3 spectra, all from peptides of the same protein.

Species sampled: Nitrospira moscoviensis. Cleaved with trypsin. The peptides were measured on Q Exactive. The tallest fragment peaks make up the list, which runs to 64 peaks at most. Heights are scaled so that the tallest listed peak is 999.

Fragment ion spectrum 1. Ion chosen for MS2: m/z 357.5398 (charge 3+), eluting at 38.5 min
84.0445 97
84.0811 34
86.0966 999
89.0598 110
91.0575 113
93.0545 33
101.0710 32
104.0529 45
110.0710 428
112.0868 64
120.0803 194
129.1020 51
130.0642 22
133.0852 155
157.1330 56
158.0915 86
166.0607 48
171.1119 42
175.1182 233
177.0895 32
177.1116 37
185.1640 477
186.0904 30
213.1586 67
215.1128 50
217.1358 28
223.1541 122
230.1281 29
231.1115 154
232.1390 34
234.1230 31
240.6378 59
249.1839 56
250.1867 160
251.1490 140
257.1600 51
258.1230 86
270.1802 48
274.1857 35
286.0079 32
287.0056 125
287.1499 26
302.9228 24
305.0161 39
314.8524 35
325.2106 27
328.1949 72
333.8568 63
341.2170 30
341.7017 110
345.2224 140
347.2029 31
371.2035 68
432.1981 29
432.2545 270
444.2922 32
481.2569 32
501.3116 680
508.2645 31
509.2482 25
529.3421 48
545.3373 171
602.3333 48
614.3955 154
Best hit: QFLHISAVR
P(correct): 99%
Also possible: none found
Peak assignments: 84.0445 -> imm. Q-NH3, 86.0966 -> imm. L/I, 101.0710 -> a1, 110.0710 -> imm. H, 112.0868 -> imm. R-NH3, 120.0803 -> imm. F, 158.0915 -> y1-NH3, 171.1119 -> internal AV, 175.1182 -> y1, 223.1541 -> internal LH-CO, 251.1490 -> internal LH, 257.1600 -> y2-NH3, 258.1230 -> b2-H2O, 274.1857 -> y2, 314.8524 -> y8 3+, 328.1949 -> y3-NH3, 341.7017 -> y6 2+, 345.2224 -> y3, 371.2035 -> b3-H2O, 432.2545 -> y4, 508.2645 -> b4-H2O, 509.2482 -> b4-NH3, 545.3373 -> y5
Likely co-fragmented peptide: VLGVLGR (2+), giving 213.1586 -> b2, 232.1390 -> y2, 270.1802 -> b3, 444.2922 -> y4, 501.3116 -> y5, 614.3955 -> y6

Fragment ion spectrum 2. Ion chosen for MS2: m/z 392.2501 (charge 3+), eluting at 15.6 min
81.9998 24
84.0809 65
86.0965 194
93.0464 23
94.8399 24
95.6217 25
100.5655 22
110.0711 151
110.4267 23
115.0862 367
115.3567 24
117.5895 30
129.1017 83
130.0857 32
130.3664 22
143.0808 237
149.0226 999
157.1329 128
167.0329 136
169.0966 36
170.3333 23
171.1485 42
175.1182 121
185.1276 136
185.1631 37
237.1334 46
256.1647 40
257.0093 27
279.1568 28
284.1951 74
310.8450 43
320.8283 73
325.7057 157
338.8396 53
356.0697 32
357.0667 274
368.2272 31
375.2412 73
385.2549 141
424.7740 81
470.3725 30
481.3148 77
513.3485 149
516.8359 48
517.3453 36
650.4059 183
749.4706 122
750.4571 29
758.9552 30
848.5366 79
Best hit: AAAIVVHKPLR
P(correct): 99%
Also possible: none found
Peak assignments: 84.0809 -> imm. K-NH3, 86.0965 -> imm. L/I, 110.0711 -> imm. H, 115.0862 -> a2, 143.0808 -> b2, 157.1329 -> internal AI-CO, 175.1182 -> y1, 185.1276 -> internal AI, 237.1334 -> internal VH, 256.1647 -> internal AAI, 284.1951 -> internal AIV, 325.7057 -> y5 2+, 368.2272 -> y3-NH3, 375.2412 -> y6 2+, 385.2549 -> y3, 424.7740 -> y7 2+, 481.3148 -> y8 2+, 513.3485 -> y4, 516.8359 -> y9 2+, 650.4059 -> y5, 749.4706 -> y6, 848.5366 -> y7

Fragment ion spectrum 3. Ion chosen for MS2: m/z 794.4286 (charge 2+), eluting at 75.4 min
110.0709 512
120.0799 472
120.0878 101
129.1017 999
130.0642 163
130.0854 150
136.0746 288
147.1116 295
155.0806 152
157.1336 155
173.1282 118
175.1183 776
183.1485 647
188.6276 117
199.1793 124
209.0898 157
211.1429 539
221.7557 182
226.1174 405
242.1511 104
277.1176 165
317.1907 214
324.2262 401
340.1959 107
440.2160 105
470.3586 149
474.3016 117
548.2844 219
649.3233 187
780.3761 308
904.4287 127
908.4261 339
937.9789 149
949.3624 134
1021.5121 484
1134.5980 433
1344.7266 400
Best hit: DKPILLQMTPFER
P(correct): 95%
Also possible: none found
Peak assignments: 120.0799 -> imm. F, 175.1183 -> y1, 226.1174 -> b2-H2O, 324.2262 -> internal PIL, 548.2844 -> y4, 649.3233 -> y5, 780.3761 -> y6, 908.4261 -> y7, 1021.5121 -> y8, 1134.5980 -> y9, 1344.7266 -> y11

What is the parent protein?
Trehalose synthase (treT, A0A0K2GH21).

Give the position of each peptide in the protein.
QFLHISAVR (31-39), DKPILLQMTPFER (214-226), AAAIVVHKPLR (297-307).

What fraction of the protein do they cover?
Coverage = 33/401 residues = 8%.